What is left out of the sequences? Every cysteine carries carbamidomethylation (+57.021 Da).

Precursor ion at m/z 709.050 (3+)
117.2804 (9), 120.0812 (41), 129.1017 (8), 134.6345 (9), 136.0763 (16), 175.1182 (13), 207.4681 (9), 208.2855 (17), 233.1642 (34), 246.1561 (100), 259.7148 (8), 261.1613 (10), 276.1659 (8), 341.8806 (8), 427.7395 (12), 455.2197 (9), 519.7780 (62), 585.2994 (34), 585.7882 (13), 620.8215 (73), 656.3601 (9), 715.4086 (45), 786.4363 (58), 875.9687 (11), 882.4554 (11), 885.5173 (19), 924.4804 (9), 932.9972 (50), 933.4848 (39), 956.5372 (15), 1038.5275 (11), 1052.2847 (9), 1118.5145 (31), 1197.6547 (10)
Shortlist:
#1 LFNVDRHVGMAVAGLLADAR [0.99]
Mods: none | Calculated mass: 2124.1262 Da | Matched intensity: 73% | Bond coverage: 10 of 19 | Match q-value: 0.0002 | Protein: Proteasome subunit alpha type-3 (PSMA3, P25788)
Peak assignments: 246.1561 -> y2 | 620.8215 -> b11++ | 519.7780 -> b9++ | 786.4363 -> y8 | 932.9972 -> y18++ | 715.4086 -> y7 | 120.0812 -> immonium F | 233.1642 -> a2 | 585.2994 -> b10++ | 885.5173 -> y9 | 956.5372 -> y10 | 175.1182 -> y1 | 882.4554 -> b7 | 875.9687 -> y17++ | 1038.5275 -> b9 | 261.1613 -> b2 | 924.4804 -> y18-NH3++

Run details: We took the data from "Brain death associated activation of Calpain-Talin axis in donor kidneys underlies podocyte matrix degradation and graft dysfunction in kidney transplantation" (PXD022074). Source species: Homo sapiens. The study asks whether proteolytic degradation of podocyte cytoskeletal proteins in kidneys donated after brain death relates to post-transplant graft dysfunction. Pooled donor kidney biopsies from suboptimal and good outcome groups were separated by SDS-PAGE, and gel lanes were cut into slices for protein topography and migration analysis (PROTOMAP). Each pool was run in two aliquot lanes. Experimental condition: run type: fraction series; material: kidney cortex biopsy, pooled; fraction: gel slice 19. The protein sample was treated with trypsin for digestion. What were the spectra measured on? Q Exactive HF.